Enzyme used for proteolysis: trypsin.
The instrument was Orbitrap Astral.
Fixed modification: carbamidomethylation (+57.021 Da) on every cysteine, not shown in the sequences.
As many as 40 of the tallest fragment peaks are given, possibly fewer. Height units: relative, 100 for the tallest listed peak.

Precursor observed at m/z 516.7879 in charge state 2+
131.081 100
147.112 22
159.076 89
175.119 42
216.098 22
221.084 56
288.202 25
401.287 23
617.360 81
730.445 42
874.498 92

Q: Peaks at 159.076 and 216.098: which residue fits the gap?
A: The match is glycine (G): gap 57.022, residue mass 57.021.

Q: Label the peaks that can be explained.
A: 131.08 = a2+, 159.08 = b2+, 175.12 = y1+, 216.10 = b3+, 288.20 = y2+, 401.29 = y3+, 617.36 = y5+, 730.45 = y6+, 874.50 = y8+

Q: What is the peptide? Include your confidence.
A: SAGSITDLLR (99%)